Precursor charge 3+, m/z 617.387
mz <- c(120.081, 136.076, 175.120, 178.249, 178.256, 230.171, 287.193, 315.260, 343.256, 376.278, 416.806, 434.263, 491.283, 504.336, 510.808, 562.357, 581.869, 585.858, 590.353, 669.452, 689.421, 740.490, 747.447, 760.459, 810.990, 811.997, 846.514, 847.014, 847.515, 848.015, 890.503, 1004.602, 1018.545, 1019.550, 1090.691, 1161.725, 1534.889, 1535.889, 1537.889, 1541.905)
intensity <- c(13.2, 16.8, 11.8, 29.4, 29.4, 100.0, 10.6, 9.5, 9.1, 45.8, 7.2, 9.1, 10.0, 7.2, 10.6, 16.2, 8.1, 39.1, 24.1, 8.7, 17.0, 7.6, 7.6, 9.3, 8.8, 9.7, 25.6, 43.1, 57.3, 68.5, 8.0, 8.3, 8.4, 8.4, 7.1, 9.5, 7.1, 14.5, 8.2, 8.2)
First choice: [TMT6plex]-GFGVVAEEVK[TMT6plex]K[TMT6plex] (prob. 99%)
Mods: a TMT 6/10/11-plex tag on the N-terminus, a TMT 6/10/11-plex tag on K10 and a TMT 6/10/11-plex tag on K11
Formula: C77[13C]12H147N16[15N]3O22
Calculated monoisotopic mass: 1849.1282 Da
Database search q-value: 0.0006
Protein's organism: Desulfitobacterium hafniense
Measured neutral mass: 1849.139 Da
Order not shown by the fragments: V9-K10
Ions assigned: y1 = 376.278; y3^2 = 416.806; y5 = 1090.691; y6 = 1161.725; b1 = 287.193; b2 = 434.263; b3 = 491.283; b4 = 590.353; b5 = 689.421; b6 = 760.459; b8 = 1018.545; a4 = 562.357; immonium F = 120.081; intact tag = 230.171; b8 M+1 = 1019.550

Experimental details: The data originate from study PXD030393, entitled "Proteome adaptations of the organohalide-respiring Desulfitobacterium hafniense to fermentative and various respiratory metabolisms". organism=Desulfitobacterium hafniense DCB-2. Proteins were digested with trypsin. Measured on Orbitrap Fusion Lumos (HCD).